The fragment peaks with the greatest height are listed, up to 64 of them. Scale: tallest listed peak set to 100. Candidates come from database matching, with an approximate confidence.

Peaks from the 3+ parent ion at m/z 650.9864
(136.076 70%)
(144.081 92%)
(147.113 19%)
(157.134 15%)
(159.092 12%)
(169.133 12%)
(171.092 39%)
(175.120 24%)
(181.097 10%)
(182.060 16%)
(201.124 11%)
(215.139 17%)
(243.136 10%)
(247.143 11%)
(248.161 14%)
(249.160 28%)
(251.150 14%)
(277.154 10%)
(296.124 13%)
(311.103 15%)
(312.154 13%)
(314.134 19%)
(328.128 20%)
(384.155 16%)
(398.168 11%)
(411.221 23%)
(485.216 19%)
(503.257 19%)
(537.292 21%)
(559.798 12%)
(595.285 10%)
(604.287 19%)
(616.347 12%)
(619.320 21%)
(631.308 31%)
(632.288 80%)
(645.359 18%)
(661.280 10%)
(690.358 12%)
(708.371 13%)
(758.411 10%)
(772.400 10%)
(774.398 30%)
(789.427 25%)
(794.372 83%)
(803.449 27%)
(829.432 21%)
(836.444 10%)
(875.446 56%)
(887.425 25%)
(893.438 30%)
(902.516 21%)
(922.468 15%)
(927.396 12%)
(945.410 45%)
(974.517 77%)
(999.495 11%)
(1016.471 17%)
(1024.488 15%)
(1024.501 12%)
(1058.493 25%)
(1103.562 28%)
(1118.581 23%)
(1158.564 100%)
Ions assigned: y1 147.113, y2 248.161, y3 411.221, y5 631.308, y6 794.372, y7 893.438, b2 251.150, b4 485.216, b5 632.288, b8 945.410, b9 1058.493, b8-H2O 927.396, a5 604.287, PTD-H2O internal 296.124, PTD internal 314.134, YGY internal 384.155, Imm-Y 136.076
First choice: HLSM(ox)FPTDLVYGYYTK [90%]
PTMs: oxidation on M4
Formula: C92H131N19O26S
Theoretical neutral mass: 1949.9233 Da
Precursor mass error: +7.2 ppm
Explained intensity: 34%
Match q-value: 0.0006
Protein match: Acetyl-CoA hydrolase (SMACR_09176, A0A8S8ZFY2)
Protein's organism: Sordaria macrospora
Observed mass: 1949.937 Da
Stretches of unproven order: H1-L2, S3-M4, P6-D8, G12-Y13

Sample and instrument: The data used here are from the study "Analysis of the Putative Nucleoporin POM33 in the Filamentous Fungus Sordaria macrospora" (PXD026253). Sample species: Sordaria macrospora. Sample conditions: material: mycelium; medium: biomalt maize medium (BMM), liquid; time: 3 days growth; extract: anti-TagRFP-T pulldown, in-gel tryptic digest. Peptides were generated by digestion with trypsin. Note that the instrument was Q Exactive HF. Fragments with a clear isotope pattern were recalculated as singly charged ions.